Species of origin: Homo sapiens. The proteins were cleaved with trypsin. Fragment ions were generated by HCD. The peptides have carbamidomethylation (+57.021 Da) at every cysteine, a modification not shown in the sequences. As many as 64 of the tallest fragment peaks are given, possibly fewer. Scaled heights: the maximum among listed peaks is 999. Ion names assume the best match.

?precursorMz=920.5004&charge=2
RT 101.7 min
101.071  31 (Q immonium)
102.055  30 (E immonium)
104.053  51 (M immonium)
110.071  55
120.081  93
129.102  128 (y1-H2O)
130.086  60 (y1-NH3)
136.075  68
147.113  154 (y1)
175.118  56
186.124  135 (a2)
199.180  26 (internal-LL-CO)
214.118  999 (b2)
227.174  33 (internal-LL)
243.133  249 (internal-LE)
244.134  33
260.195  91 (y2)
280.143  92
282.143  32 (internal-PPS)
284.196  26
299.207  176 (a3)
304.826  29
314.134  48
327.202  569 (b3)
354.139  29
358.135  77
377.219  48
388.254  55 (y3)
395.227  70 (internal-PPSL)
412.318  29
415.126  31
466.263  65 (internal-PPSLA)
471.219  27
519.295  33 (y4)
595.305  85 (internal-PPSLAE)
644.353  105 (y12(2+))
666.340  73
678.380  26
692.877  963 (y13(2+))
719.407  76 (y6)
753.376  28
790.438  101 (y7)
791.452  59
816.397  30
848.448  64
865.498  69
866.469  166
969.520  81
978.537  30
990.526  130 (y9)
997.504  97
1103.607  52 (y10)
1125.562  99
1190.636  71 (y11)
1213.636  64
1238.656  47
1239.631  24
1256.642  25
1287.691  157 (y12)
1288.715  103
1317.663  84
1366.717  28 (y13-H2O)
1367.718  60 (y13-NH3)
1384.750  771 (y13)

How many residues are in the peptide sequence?
Peptide length = 17 residues.

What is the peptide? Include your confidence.
1) (carb)-GLLEPPSLAEASLMQLK (firm)